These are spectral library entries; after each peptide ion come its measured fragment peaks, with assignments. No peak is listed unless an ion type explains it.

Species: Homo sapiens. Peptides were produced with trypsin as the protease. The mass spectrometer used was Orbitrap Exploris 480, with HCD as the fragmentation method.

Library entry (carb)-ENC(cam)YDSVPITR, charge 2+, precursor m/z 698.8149
[133.043, 95] = immonium C(cam); [136.076, 115] = immonium Y; [145.060, 78] = a1; [173.056, 241] = b1
[175.119, 108] = y1; [183.149, 24] = int(PI-CO); [211.143, 17] = int(PI); [247.085, 36] = int(NC(cam)-CO)
[259.140, 43] = y2-NH3; [269.089, 31] = b2-H2O; [270.071, 28] = b2-NH3; [275.080, 133] = int(NC(cam))
[276.166, 87] = y2; [287.098, 132] = b2; [312.191, 16] = int(PIT); [324.100, 18] = int(C(cam)Y)
[389.251, 15] = y3; [430.102, 28] = b3-NH3; [438.143, 17] = int(NC(cam)Y); [439.129, 51] = int(C(cam)YD)
[447.129, 101] = b3; [469.276, 80] = y4-NH3; [486.302, 999] = y4; [553.172, 45] = int(NC(cam)YD)
[585.370, 121] = y5; [672.403, 342] = y6; [769.420, 29] = y7-H2O; [787.430, 497] = y7
[933.473, 19] = y8-NH3; [950.492, 364] = y8; [1110.521, 69] = y9; [1224.558, 42] = y10
Conf.: 90%

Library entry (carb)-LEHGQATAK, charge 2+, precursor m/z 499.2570
[129.102, 999] = a1; [130.086, 358] = y1-NH3; [147.112, 527] = y1; [157.096, 345] = b1
[195.088, 65] = int(HG); [200.139, 54] = y2-H2O; [218.149, 245] = y2; [239.113, 26] = int(EH-CO)
[249.098, 95] = int(EH-H2O); [267.108, 125] = int(EH); [319.196, 102] = y3; [340.161, 48] = b6++
[356.689, 65] = y7++; [358.169, 34] = int(GQAT); [390.232, 80] = y4; [394.180, 48] = int(HGQA)
[423.195, 65] = b3; [480.216, 69] = b4; [501.268, 24] = y5-NH3; [518.289, 40] = y5
[575.313, 707] = y6; [591.249, 35] = b5-NH3; [608.279, 135] = b5; [662.290, 42] = b6-NH3
[679.318, 139] = b6; [694.359, 50] = y7-H2O; [712.370, 407] = y7; [762.351, 133] = b7-H2O
[780.354, 40] = b7; [823.397, 38] = y8-H2O; [833.384, 33] = b8-H2O; [841.413, 88] = y8
Conf.: 90%

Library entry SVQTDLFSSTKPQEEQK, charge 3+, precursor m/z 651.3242
[120.080, 95] = immonium F; [129.102, 269] = y1-H2O; [130.085, 75] = y1-NH3; [147.112, 61] = y1
[159.112, 999] = a2; [187.108, 156] = b2; [258.143, 52] = y2-NH3; [275.171, 43] = y2
[330.163, 36] = int(TDL); [458.221, 36] = int(QTDL); [484.200, 37] = int(PQEE); [533.256, 37] = y4
[758.365, 257] = y6; [886.462, 53] = y7; [987.508, 55] = y8; [1074.535, 48] = y9
[1161.576, 102] = y10; [1308.634, 57] = y11
Conf.: 99%

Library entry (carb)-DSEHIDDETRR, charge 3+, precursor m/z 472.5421
[131.045, 574] = a1; [159.039, 431] = b1; [175.118, 999] = y1; [216.636, 140] = y3++
[228.061, 155] = b2-H2O; [246.072, 163] = b2; [354.140, 192] = int(SEH); [366.175, 115] = int(HID)
[415.240, 148] = y3-NH3; [432.265, 98] = y3; [452.726, 142] = y7++; [481.202, 195] = int(HIDD)
[512.167, 113] = b4; [521.255, 128] = y8++; [561.308, 97] = y4; [676.336, 136] = y5
[774.335, 221] = y6-NH3; [791.353, 123] = y6; [887.417, 126] = y7-NH3
Conf.: 85%